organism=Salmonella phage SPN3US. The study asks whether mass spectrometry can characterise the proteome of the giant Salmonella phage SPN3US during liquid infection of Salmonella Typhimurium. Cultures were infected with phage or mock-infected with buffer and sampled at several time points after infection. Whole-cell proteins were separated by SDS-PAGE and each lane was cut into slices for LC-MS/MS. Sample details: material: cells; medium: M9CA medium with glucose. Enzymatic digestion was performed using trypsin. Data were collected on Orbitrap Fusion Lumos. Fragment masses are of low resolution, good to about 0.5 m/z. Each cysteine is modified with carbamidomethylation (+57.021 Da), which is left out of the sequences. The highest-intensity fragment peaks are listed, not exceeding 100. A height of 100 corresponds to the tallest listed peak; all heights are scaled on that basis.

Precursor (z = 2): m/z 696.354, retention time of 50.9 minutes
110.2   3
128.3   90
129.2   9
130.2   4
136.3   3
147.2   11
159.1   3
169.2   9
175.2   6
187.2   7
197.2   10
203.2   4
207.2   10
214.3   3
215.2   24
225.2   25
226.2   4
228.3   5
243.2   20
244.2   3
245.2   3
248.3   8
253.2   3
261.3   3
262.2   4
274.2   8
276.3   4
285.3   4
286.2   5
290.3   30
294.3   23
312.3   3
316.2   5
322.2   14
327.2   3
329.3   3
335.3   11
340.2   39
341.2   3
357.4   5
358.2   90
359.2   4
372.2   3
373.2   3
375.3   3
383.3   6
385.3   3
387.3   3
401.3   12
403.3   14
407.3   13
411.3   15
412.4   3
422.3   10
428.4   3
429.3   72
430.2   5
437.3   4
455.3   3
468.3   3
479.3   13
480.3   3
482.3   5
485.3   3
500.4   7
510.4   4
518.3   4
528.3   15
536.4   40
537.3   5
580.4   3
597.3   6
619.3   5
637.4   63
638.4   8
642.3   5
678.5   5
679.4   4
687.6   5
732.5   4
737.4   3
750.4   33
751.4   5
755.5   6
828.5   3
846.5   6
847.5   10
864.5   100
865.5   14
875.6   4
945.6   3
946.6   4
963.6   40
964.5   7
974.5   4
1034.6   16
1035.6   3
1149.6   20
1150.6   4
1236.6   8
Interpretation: [Acetyl]-LSDAVNLTGGSSTK (more likely than not)
Identified fragments: y1+ +K (147.2), y2+ +T (248.3), y3+ +S (335.3), y4+ +S (422.3), y5+ +G (479.3), y6+ +G (536.4), y7+ +T (637.4), y8+ +L (750.4), y9+ +N (864.5), y10+ +V (963.6), y10++ (482.3), y11+ +A (1034.6), y12+ +D (1149.6), y13+ +S (1236.6), b2+ +[Acetyl]-LS (243.2), b3+ +D (358.2), b4+ +A (429.3), b5+ +V (528.3), b6+ +N (642.3), b7+ +L (755.5), y7-H2O+ (619.3), y8-H2O+ (732.5), y9-H2O+ (846.5), y9-NH3+ (847.5), y10-H2O+ (945.6), y10-NH3+ (946.6), b2-H2O+ (225.2), b3-H2O+ (340.2), b4-H2O+ (411.3), b5-H2O+ (510.4), b7-H2O+ (737.4), a1+ (128.3), a2+ (215.2), a4+ (401.3), a5+ (500.4), a8+ (828.5), b3+ isotope (359.2), b4-H2O+ isotope (412.4), b4+ isotope (430.2), y5+ isotope (480.3), y6+ isotope (537.3), y7+ isotope (638.4), y8+ isotope (751.4), y9+ isotope (865.5), y10+ isotope (964.5), y11+ isotope (1035.6), y12+ isotope (1150.6)